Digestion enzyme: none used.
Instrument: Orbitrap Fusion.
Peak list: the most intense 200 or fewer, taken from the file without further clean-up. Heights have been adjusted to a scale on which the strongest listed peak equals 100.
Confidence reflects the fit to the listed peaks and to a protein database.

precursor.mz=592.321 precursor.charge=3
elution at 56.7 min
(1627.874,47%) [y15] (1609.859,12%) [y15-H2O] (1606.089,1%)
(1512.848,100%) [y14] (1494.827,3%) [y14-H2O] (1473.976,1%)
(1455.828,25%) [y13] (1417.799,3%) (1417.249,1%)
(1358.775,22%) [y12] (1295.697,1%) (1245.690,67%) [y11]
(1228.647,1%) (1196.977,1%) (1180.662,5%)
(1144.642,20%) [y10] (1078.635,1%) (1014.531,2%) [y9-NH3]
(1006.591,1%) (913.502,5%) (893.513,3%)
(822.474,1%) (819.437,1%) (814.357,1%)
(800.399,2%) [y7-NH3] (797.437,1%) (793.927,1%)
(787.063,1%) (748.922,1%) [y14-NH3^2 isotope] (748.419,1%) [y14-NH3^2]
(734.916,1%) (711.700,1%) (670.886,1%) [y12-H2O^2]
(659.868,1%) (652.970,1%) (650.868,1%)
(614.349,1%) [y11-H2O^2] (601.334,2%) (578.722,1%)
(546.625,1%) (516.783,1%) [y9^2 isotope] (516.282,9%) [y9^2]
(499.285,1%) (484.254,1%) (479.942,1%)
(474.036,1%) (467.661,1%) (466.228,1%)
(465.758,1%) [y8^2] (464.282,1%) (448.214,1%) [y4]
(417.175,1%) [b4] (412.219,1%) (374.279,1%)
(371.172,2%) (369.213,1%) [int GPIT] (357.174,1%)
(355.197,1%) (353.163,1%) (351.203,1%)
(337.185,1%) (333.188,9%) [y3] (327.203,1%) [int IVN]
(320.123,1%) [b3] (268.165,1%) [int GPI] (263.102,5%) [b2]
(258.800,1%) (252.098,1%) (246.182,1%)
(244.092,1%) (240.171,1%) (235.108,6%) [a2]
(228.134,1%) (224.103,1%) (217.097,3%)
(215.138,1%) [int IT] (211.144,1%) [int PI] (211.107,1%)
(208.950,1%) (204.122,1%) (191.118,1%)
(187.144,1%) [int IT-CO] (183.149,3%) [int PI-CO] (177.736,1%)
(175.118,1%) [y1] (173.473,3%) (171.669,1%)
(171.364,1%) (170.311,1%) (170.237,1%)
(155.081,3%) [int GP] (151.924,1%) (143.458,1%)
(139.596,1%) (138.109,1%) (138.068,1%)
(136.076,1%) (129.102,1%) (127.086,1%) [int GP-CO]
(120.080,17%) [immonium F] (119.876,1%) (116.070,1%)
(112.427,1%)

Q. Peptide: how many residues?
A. 16 residues.

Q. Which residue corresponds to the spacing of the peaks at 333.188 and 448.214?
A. The residue mass of aspartate (D) is 115.027, which matches the gap of 115.026.

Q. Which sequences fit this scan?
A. FDGPITITIVNRDGTR
Match probability: 0.99
Lower-ranked matches: none

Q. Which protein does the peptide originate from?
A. CD44 antigen (CD44, P16070), residues 139 to 154.

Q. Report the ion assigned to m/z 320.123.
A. The annotation at m/z 320.123 is b3, which stands for the first 3 residues (FDG), charge 1+.

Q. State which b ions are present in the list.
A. b2, b3 and b4.

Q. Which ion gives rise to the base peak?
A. You are looking at y14 at m/z 1512.848, which corresponds to the last 14 residues (GPITITIVNRDGTR), charge 1+.